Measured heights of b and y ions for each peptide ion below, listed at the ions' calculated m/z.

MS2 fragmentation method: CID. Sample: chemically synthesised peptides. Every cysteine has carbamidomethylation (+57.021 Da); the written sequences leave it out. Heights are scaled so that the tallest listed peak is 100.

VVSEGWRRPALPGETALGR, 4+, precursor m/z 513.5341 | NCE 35
173.1159 4 y3^2+
175.1190 3 y1
199.1441 19 b2
208.6344 7 y4^2+
232.1404 36 y2
259.1583 24 y5^2+
286.1761 2 b3
323.6796 3 y6^2+
345.2245 100 y3
352.1903 1 y7^2+
356.5297 1 b9^3+
380.2087 3 b10^3+
400.7167 7 y8^2+
413.2386 4 y12^3+
415.2187 3 b4
416.2616 35 y4
417.9034 4 b11^3+
450.2543 6 b12^3+
457.2587 8 y9^2+
465.2723 5 y13^3+
469.2615 19 b13^3+
472.2402 3 b5
485.7645 15 b8^2+
492.7773 4 y10^2+
527.2987 3 y14^3+
534.2909 3 b9^2+
541.3036 5 y11^2+
546.3058 58 y15^3+
569.6373 35 b16^3+
569.8094 35 b10^2+
589.3201 2 y16^3+
607.3320 45 b17^3+
618.3307 95 y17^3+
619.3542 7 y12^2+
626.3391 75 b18^3+
626.3515 75 b11^2+
646.3519 20 y6
651.3535 9 y18^3+
658.3195 3 b6
674.8779 2 b12^2+
703.3734 43 y7
703.3886 43 b13^2+
767.9099 94 b14^2+
790.4444 1 y14^2+
800.4261 1 y8
818.4337 32 b15^2+
818.9551 32 y15^2+
853.9523 43 b16^2+
883.4764 1 y16^2+
913.5101 1 y9
970.5217 1 b8
984.5472 1 y10

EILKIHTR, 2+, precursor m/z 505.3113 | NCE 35
175.1190 26 y1
243.1339 38 b2
263.6584 1 y4^2+
276.1666 18 y2
299.2021 1 b5^2+
356.2180 9 b3
367.7316 15 b6^2+
384.2480 82 y6^2+
413.2256 75 y3
418.2554 8 b7^2+
440.7900 66 y7^2+
484.3130 38 b4
526.3096 100 y4
597.3970 18 b5
654.4045 66 y5
734.4559 17 b6
767.4886 59 y6
835.5036 11 b7
880.5727 7 y7

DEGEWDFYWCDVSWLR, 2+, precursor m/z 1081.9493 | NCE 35
431.1409 4 b4
474.2823 15 y3
561.2635 42 y8^2+
561.3143 42 y4
617.2202 9 b5
660.3828 13 y5
716.3293 1 y10^2+
732.2471 15 b6
773.8428 1 y11^2+
775.4097 24 y6
866.8824 7 y12^2+
879.3156 21 b7
931.4037 5 y13^2+
935.4404 57 y7
959.9145 16 y14^2+
1024.4358 17 y15^2+
1042.3789 54 b8
1121.5197 100 y8
1228.4581 32 b9
1284.5830 67 y9
1388.4888 9 b10
1431.6514 21 y10
1503.5157 5 b11
1546.6783 27 y11
1602.5842 23 b12
1689.6162 9 b13
1732.7577 9 y12
1861.8003 1 y13
1875.6956 5 b14
1988.7795 7 b15

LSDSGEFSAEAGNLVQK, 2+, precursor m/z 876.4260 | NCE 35
275.1714 7 y2
316.1503 2 b3
374.2398 16 y3
403.1823 4 b4
460.2038 2 b5
465.2562 1 y9^2+
487.3239 17 y4
582.3064 1 y11^2+
589.2464 13 b6
601.3668 15 y5
646.8277 1 y12^2+
658.3882 78 y6
675.3384 2 y13^2+
718.8544 24 y14^2+
729.4254 78 y7
736.3148 24 b7
776.3679 7 y15^2+
819.8839 3 y16^2+
823.3469 17 b8
858.4680 88 y8
894.3840 13 b9
929.5051 59 y9
1016.5371 100 y10
1023.4266 26 b10
1094.4636 30 b11
1151.4851 10 b12
1163.6055 80 y11
1265.5281 11 b13
1292.6481 12 y12
1349.6696 17 y13
1378.6121 24 b14
1436.7015 6 y14
1477.6805 24 b15
1551.7285 2 y15
1605.7391 18 b16
1638.7606 1 y16

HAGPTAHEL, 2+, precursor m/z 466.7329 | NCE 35
132.1019 1 y1
182.0924 2 b4^2+
209.1033 25 b2
235.1239 1 y4^2+
261.1445 3 y2
266.1248 3 b3
268.1348 1 b6^2+
334.1741 1 y6^2+
336.6642 36 b7^2+
363.1775 1 b4
398.2034 8 y3
401.1855 100 b8^2+
469.2405 1 y4
535.2623 14 b6
570.2882 1 y5
667.3409 6 y6
672.3212 17 b7
724.3624 29 y7
795.3995 11 y8
801.3638 1 b8

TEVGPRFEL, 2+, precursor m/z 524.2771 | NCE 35
231.0975 67 b2
261.1445 1 y2
282.6606 1 y4^2+
320.6743 1 b6^2+
330.1660 25 b3
331.1870 6 y5^2+
359.6978 2 y6^2+
387.1874 8 b4
394.2085 1 b7^2+
408.2129 3 y3
458.7298 42 b8^2+
473.7533 1 y8^2+
564.3140 1 y4
640.3413 6 b6
661.3668 36 y5
718.3882 91 y6
787.4097 6 b7
817.4567 100 y7
916.4523 14 b8
946.4993 1 y8

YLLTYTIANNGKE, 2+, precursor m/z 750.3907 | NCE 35
276.1554 4 y2
277.1547 34 b2
333.1768 11 y3
373.1956 1 y7^2+
390.2387 17 b3
447.2198 18 y4
491.2864 20 b4
505.2511 1 y9^2+
555.7749 1 y10^2+
561.2627 64 y5
612.3170 16 y11^2+
632.2998 100 y6
654.3497 25 b5
668.8590 20 y12^2+
676.8641 13 b12^2+
745.3839 1 y7
755.3974 6 b6
846.4316 96 y8
868.4815 24 b7
939.5186 14 b8
1009.4949 71 y9
1053.5615 8 b9
1110.5426 76 y10
1167.6045 10 b10
1223.6266 65 y11
1224.6259 36 b11
1336.7107 3 y12
1352.7208 8 b12

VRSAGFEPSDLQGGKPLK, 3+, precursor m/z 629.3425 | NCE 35
179.1284 1 y3^2+
236.1373 1 b5^2+
243.1759 1 y4^2+
256.1768 1 b2
260.1969 1 y2
300.1974 11 y6^2+
309.6715 1 b6^2+
343.2088 1 b3
357.2496 16 y3
364.2267 2 y7^2+
374.1928 2 b7^2+
414.2459 3 b4
420.7687 11 y8^2+
422.7192 2 b8^2+
466.2352 1 b9^2+
471.2674 5 b5
478.2822 6 y9^2+
485.3446 3 y4
521.7982 2 y10^2+
523.7487 7 b10^2+
542.3661 8 y5
570.3246 75 y11^2+
580.2908 13 b11^2+
599.3875 57 y6
618.3358 23 b6
644.3200 4 b12^2+
672.8307 4 b13^2+
701.3415 3 b14^2+
708.3801 1 y13^2+
727.4461 22 y7
736.8908 2 y14^2+
747.3784 100 b7
765.3890 8 b15^2+
772.4094 1 y15^2+
813.9153 3 b16^2+
815.9254 8 y16^2+
840.5302 9 y8
844.4312 1 b8
870.4574 17 b17^2+
893.9760 1 y17^2+
931.4632 5 b9
955.5571 6 y9
1042.5891 5 y10
1046.4901 22 b10
1139.6418 9 y11
1159.5742 8 b11
1268.6844 1 y12
1287.6328 3 b12
1344.6543 1 b13
1401.6757 1 b14
1529.7706 1 b15

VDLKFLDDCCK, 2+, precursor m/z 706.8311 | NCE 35
215.1026 1 b2
302.1787 1 b5^2+
307.1435 2 y2
328.1867 2 b3
349.1176 1 y5^2+
416.2342 1 b7^2+
456.2816 4 b4
467.1741 20 y3
473.7477 1 b8^2+
479.1939 1 y7^2+
543.2413 12 y8^2+
553.7630 1 b9^2+
582.2010 34 y4
599.7834 100 y9^2+
603.3501 8 b5
633.7783 3 b10^2+
657.2969 7 y10^2+
697.2280 35 y5
716.4341 3 b6
810.3121 22 y6
831.4611 24 b7
946.4880 15 b8
957.3805 57 y7
1085.4755 5 y8
1106.5187 1 b9
1198.5594 1 y9
1266.5493 3 b10
1313.5864 1 y10

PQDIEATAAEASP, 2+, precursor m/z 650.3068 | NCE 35
203.1026 9 y2
226.1186 2 b2
274.1397 3 y3
341.1456 6 b3
403.1823 12 y4
454.2296 11 b4
474.2195 14 y5
545.2566 26 y6
583.2722 29 b5
654.3093 6 b6
717.3414 9 y8
755.3570 39 b7
826.3941 24 b8
846.3840 9 y9
897.4312 30 b9
959.4680 2 y10
1026.4739 14 b10
1074.4950 1 y11
1097.5110 40 b11
1184.5430 100 b12
1202.5536 1 y12

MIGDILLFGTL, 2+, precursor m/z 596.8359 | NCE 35
233.1496 34 y2
245.1318 19 b2
302.1533 7 b3
417.1802 49 b4
437.2395 23 y4
550.3235 28 y5
643.3484 7 b6
663.4076 4 y6
756.4324 100 b7
776.4916 7 y7
891.5186 3 y8
903.5009 6 b8
948.5400 46 y9
960.5223 30 b9
1061.5699 29 b10
1061.6241 29 y10

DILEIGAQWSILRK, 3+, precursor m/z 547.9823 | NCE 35
208.6526 1 y3^2+
229.1183 7 b2
265.1947 1 y4^2+
303.2139 1 y2
308.7107 1 y5^2+
342.2024 2 b3
416.2980 1 y3
465.7796 1 y7^2+
471.2449 3 b4
501.2982 1 y8^2+
529.3820 2 y4
529.8089 17 y9^2+
584.3290 2 b5
586.3510 10 y10^2+
616.4141 1 y5
641.3505 1 b6
650.8723 25 y11^2+
707.4142 100 y12^2+
712.3876 1 b7
748.4170 1 b13^2+
802.4934 1 y6
840.4462 1 b8
930.5519 1 y7
1026.5255 1 b9
1058.6106 1 y9
1113.5575 1 b10